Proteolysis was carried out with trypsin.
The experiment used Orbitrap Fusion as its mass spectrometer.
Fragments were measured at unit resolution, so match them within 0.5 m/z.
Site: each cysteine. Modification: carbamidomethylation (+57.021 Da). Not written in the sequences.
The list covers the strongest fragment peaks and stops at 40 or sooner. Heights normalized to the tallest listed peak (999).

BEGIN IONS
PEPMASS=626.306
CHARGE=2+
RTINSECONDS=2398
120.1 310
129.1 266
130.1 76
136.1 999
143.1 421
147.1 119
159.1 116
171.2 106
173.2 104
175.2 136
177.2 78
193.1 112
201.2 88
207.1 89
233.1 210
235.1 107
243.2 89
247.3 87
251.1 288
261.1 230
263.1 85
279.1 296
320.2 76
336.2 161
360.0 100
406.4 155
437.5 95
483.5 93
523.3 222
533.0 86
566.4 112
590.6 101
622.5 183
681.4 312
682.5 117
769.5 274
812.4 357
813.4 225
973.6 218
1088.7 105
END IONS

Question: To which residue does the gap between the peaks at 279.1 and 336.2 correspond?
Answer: It works out to 57.1, which fits glycine (G) (residue mass 57.0).

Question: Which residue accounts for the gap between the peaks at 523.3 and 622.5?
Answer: For a gap of 99.2, the match is valine (V), with residue mass 99.1.

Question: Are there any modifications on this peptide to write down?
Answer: No, none.

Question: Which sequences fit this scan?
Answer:
#1 YDGFFVYVNK, probability 0.99

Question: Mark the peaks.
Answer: 147.1 y1 +K, 523.3 y4 +YVN, 622.5 y5 +V, 769.5 y6 +F, 973.6 y8 +GF, 1088.7 y9 +D, 279.1 b2 +YD, 336.2 b3 +G, 129.1 y1-H2O, 243.2 y2-H2O, 251.1 a2, 261.1 b2-H2O or y2, 120.1 Imm-F

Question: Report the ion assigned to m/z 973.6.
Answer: The ion observed at m/z 973.6 is y8. It represents the last 8 residues (GFFVYVNK), charge 1+.

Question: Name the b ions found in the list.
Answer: b2 and b3.

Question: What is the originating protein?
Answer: Fe/S biogenesis protein NfuA (nfuA, P57609), residues 58 to 67.

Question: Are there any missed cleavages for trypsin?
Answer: There are none.